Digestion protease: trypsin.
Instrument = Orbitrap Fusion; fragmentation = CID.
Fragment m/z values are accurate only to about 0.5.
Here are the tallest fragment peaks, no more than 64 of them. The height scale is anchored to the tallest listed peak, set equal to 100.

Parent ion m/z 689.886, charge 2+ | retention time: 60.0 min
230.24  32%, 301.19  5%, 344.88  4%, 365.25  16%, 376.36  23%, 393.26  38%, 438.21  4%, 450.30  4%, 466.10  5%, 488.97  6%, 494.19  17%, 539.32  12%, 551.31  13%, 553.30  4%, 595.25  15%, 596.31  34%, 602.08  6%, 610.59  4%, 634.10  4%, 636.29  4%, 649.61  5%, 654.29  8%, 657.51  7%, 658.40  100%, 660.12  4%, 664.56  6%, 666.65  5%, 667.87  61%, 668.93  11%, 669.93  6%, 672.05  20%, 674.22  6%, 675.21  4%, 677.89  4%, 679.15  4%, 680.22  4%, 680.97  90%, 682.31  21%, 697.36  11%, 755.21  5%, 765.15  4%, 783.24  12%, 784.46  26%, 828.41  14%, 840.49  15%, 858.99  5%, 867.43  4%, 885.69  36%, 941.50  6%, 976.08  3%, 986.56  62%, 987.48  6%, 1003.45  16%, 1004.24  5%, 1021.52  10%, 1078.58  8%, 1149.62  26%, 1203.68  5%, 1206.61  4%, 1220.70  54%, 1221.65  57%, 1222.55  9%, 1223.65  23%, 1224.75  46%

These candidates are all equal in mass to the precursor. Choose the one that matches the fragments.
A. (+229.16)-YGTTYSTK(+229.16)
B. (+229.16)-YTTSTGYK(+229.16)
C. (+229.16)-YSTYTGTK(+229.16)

Option: B; peptide: (+229.16)-YTTSTGYK(+229.16). Number of matched b and y ions: 8 for A, 14 for B and 6 for C.

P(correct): 0.99
Peak assignments:
680.97: parent-H2O²⁺
986.56: y_7
393.26: b_1
885.69: y_6
596.31: y_3
784.46: y_5
376.36: y_1
682.31: b_4
494.19: b_2
1003.45: b_7
365.25: a_1
595.25: b_3
840.49: b_6
539.32: y_2
783.24: b_5
697.36: y_4
654.29: a_4
987.48: y_7 isotope
867.43: y_6-H2O